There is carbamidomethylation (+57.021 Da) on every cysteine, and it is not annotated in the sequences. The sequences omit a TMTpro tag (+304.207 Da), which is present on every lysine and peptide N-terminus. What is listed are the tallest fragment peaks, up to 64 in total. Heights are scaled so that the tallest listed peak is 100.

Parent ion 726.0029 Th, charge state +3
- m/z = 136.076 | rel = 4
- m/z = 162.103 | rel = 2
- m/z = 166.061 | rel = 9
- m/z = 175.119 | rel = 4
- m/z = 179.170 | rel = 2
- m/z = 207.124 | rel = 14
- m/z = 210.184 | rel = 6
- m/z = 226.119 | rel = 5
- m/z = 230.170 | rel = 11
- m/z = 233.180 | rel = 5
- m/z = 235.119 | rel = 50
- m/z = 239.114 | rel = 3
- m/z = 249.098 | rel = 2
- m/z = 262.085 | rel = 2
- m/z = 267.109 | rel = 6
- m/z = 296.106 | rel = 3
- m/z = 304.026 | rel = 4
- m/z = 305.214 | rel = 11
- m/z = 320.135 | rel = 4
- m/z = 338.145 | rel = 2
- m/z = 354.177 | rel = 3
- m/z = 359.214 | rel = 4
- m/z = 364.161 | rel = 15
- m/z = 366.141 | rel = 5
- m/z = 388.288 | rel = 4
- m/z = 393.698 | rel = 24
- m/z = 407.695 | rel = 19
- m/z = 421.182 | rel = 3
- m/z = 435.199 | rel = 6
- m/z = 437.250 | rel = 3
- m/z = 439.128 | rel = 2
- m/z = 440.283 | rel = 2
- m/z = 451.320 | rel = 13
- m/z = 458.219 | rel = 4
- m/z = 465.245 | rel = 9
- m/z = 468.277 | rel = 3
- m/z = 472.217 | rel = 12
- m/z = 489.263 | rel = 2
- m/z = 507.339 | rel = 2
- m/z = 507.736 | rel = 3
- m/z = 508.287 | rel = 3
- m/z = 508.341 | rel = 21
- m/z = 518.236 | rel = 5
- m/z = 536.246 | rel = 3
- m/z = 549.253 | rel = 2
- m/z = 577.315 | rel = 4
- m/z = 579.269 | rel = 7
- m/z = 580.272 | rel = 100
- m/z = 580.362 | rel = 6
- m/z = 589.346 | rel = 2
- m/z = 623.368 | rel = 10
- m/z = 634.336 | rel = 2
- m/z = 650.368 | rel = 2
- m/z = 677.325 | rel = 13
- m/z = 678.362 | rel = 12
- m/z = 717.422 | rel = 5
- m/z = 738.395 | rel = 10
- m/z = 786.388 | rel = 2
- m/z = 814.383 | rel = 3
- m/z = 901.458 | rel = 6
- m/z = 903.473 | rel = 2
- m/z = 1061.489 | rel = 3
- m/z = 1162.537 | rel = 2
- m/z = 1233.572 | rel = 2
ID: CDPHEATCYDDGK
Estimated confidence: confident, 99%
Theoretical neutral mass: 2174.9858 Da; Mass error: +0.5 ppm; Cleavages seen: 12 of 12; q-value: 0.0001; Protein: Fibronectin (Fn1, P04937); Residues: 2378-2390; Stretches of unproven order: none
Labelled peaks:
m/z 580.272: b2
m/z 235.119: internal PH
m/z 508.341: y2
m/z 407.695: b4++
m/z 364.161: internal PHE
m/z 207.124: internal PH-CO
m/z 451.320: y1
m/z 677.325: b3
m/z 472.217: b5++
m/z 305.214: cleaved tag
m/z 738.395: y4
m/z 623.368: y3
m/z 465.245: b1
m/z 267.109: internal HE
m/z 435.199: internal PHEA
m/z 901.458: y5
m/z 320.135: internal HEA-H2O
m/z 136.076: immonium Y
m/z 507.736: b6++
m/z 814.383: b4
m/z 437.250: a1
m/z 1061.489: y6
m/z 239.114: internal HE-CO
m/z 536.246: internal PHEAT
m/z 1162.537: y7
m/z 249.098: internal HE-H2O
m/z 1233.572: y8
m/z 549.253: b7-H2O++
m/z 262.085: internal TC
m/z 338.145: internal HEA
m/z 439.128: internal CYD
m/z 786.388: a4

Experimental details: Origin (species): Rattus norvegicus. Experimental condition: strain: Wistar (RjHan:WI), male; material: liver; fraction: 2. Cleaved with trypsin. The instrument was Q Exactive HF, and the fragmentation method was HCD.